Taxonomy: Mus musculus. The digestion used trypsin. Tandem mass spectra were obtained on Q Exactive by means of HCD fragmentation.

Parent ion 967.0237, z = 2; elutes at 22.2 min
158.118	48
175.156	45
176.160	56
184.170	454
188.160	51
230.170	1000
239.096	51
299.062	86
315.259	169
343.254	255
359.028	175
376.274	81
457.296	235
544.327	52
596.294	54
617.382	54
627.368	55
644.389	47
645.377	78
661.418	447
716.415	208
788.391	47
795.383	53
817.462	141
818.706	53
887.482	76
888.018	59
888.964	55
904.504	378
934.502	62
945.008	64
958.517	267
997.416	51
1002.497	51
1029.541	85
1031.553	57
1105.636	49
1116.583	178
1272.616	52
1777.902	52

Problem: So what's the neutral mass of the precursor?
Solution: Applying (m/z − 1.00728) × 2 yields 1932.033 Da.

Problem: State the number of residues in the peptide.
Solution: Peptide length = 13 residues.

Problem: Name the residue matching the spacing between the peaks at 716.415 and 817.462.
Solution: A gap of 101.047 fits threonine (T), residue mass 101.048.

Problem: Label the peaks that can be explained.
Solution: {"y1": 376.274, "y3": 661.418, "y5": 904.504, "y7": 1116.583, "b1": 343.254, "b2": 457.296, "b3": 544.327, "b4": 645.377, "b5": 716.415, "b6": 817.462, "b8": 1029.541, "b10": 1272.616, "y3-NH3": 644.389, "y5-NH3": 887.482, "y6-NH3": 1002.497, "b4-H2O": 627.368, "a1": 315.259, "a4": 617.382, "p-NH3^2": 958.517, "intact tag": 230.170}

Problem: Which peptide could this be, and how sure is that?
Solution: (tmt)-INSTATPDQDREK(tmt)
Chance of being right: 99%

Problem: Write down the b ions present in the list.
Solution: b1, b2, b3, b4, b5, b6, b8 and b10.